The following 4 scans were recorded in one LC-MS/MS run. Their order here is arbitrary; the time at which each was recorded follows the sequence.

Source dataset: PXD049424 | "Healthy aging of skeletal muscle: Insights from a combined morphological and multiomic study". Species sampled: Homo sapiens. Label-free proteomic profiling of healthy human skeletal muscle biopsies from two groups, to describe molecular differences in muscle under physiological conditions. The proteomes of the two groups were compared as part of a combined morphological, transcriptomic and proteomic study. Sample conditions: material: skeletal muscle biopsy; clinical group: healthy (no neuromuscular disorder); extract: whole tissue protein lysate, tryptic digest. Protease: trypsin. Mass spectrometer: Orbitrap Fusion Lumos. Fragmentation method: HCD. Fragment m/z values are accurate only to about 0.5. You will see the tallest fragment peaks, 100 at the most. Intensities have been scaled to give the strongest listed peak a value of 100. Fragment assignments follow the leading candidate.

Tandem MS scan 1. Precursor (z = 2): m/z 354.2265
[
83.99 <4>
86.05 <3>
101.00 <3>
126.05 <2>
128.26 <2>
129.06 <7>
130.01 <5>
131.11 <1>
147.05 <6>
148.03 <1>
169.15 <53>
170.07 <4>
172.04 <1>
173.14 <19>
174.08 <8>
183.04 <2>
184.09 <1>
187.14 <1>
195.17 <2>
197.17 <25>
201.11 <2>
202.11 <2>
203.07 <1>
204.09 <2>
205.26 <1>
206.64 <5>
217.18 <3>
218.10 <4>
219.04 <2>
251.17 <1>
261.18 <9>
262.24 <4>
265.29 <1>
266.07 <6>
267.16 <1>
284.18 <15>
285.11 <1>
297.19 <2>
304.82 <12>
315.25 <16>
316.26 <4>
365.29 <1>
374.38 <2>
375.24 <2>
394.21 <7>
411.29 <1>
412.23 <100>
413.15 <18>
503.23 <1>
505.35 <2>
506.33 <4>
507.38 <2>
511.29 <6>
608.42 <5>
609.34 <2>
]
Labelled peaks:
y1+	147.05
y2+	218.10
y3+	315.25
y4+	412.23
y4++	206.64
y5+	511.29
y6+	608.42
y6++	304.82
b2+	197.17
y1-H2O+	129.06
y2-NH3+	201.11
y3-H2O+	297.19
y4-H2O+	394.21
a2+	169.15
y4+ M+1	413.15
y6+ M+1	609.34
Proposed peptide: VPVPPAK (confident, 99%)
Elution time: 10.8 minutes

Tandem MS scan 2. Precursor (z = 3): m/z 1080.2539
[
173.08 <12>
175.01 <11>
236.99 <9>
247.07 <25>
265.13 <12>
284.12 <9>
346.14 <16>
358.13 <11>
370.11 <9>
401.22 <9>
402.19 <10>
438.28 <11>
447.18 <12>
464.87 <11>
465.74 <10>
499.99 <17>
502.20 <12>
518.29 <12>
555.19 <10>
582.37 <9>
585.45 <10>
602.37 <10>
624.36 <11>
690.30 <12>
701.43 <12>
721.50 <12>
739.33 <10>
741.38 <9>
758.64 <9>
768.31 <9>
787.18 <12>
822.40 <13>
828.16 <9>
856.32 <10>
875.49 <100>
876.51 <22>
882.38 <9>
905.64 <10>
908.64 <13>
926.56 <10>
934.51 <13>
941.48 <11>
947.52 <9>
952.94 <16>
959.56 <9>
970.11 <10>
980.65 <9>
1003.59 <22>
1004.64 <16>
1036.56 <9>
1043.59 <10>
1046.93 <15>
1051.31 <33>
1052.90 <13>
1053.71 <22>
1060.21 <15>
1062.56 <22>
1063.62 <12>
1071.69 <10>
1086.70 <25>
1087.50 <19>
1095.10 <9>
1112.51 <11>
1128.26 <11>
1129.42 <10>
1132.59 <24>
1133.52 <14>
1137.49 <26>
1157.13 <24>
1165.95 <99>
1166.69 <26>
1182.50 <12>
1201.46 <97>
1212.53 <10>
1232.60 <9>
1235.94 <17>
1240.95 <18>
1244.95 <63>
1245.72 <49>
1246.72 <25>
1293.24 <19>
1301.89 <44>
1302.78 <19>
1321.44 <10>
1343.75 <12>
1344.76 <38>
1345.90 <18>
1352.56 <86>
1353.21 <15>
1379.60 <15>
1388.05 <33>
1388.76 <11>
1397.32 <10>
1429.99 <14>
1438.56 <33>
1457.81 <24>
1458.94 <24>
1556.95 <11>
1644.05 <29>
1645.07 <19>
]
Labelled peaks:
y1+	175.01
y6+	624.36
y7+	721.50
y9+	875.49
y9++	438.28
y10+	1003.59
y11+	1132.59
y12+	1245.72
y13+	1344.76
y14+	1457.81
y15+	1556.95
y16+	1644.05
y16++	822.40
y20++	1051.31
y21++	1086.70
y23++	1165.95
y24++	1201.46
y25++	1244.95
y26++	1301.89
y27++	1352.56
y28++	1388.05
y29++	1438.56
b2+	265.13
b23++	1182.50
b2-H2O+	247.07
b3-H2O+	346.14
b4-H2O+	447.18
b5-H2O+	518.29
b18-H2O++	882.38
b28-H2O++	1397.32
y9+ M+1	876.51
y10+ M+1	1004.64
y11+ M+1	1133.52
y12+ M+1	1246.72
y13+ M+1	1345.90
y14+ M+1	1458.94
y16+ M+1	1645.07
Proposed peptide: YTVTATNSAGTATENLSVIVLEKPGPPVGPVR (confident, 99%)
Elution time: 69.4 minutes

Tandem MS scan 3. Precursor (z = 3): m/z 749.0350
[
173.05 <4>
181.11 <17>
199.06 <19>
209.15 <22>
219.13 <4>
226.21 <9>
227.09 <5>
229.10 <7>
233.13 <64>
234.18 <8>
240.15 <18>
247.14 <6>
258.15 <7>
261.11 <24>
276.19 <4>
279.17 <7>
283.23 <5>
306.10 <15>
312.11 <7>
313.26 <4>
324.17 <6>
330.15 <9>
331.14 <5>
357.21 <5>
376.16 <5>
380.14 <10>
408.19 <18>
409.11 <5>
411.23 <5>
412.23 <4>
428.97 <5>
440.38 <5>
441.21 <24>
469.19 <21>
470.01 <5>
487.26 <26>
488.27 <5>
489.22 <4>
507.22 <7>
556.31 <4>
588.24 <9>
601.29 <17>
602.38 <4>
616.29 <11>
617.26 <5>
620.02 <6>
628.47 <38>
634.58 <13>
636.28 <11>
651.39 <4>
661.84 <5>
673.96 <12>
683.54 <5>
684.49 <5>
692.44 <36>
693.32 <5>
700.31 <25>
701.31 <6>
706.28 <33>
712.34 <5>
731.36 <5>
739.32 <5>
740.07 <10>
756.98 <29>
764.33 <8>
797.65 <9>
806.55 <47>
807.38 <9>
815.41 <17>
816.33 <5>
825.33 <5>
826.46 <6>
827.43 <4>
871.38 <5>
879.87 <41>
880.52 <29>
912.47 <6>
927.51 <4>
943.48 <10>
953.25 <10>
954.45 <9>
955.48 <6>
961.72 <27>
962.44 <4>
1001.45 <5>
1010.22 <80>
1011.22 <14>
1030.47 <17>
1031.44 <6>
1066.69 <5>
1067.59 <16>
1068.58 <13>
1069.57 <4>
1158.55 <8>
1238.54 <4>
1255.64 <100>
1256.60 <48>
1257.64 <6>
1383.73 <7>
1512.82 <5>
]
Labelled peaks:
y2+	276.19
y5+	601.29
y6+	700.31
y7+	815.41
y7++	408.19
y8+	943.48
y9+	1030.47
y10+	1158.55
y11+	1255.64
y11++	628.47
y12+	1383.73
y12++	692.44
y13+	1512.82
y13++	756.98
y14++	806.55
y16++	961.72
y17++	1010.22
y17+++	673.96
y18+++	706.28
b3+	324.17
y2-H2O+	258.15
y11-NH3+	1238.54
b2-H2O+	209.15
b3-H2O+	306.10
b5-H2O+	616.29
b13-H2O++	764.33
a2+	199.06
b4-H2O+ or y4-H2O+	469.19
y4+ or b4+	487.26
b15++ or y15++	879.87
y5+ M+1	602.38
b5-H2O+ M+1	617.26
y6+ M+1	701.31
y7+ M+1	816.33
y9+ M+1	1031.44
y11+ M+1	1256.60
Proposed peptide: EPPYFVEKPQSQDVNPNTR (confident, 99%)
Elution time: 33.6 minutes

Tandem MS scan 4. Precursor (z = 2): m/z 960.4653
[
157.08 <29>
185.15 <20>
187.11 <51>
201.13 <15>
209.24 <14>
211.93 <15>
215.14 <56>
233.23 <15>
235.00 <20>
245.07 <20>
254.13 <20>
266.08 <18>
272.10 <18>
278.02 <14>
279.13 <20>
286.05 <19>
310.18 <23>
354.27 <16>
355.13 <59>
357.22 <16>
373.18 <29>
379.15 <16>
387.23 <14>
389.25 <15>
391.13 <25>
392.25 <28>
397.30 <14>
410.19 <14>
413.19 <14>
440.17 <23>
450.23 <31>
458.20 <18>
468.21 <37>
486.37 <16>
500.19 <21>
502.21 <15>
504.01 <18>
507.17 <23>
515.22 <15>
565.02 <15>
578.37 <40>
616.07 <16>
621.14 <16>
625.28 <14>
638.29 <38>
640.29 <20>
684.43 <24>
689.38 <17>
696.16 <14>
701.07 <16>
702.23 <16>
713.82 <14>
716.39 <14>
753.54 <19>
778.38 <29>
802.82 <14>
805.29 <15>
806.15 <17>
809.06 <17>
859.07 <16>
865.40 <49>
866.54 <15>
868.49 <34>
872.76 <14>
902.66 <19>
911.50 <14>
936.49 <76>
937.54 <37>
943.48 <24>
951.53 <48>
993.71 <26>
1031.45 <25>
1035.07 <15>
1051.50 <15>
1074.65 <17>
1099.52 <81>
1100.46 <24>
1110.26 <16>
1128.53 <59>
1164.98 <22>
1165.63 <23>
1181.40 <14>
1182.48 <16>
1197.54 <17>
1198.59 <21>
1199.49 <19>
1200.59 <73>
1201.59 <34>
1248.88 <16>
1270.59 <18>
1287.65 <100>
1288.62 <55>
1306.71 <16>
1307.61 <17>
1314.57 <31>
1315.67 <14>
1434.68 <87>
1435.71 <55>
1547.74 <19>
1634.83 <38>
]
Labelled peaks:
y4+	392.25
y5+	507.17
y6+	578.37
y8+	778.38
y9+	865.40
y10+	936.49
y11+	1099.52
y12+	1200.59
y13+	1287.65
y14+	1434.68
y15+	1547.74
y16+	1634.83
b2+	215.14
b4+	373.18
b5+	486.37
y2-NH3+	201.13
y7-H2O+	689.38
y13-NH3+	1270.59
a2+	187.11
parent-H2O++	951.53
y9+ M+1	866.54
y10+ M+1	937.54
y11+ M+1	1100.46
y12+ M+1	1201.59
y13+ M+1	1288.62
y14+ M+1	1435.71
Proposed peptide: TLASLFSTYASAEADSSAK (confident, 99%)
Elution time: 70.1 minutes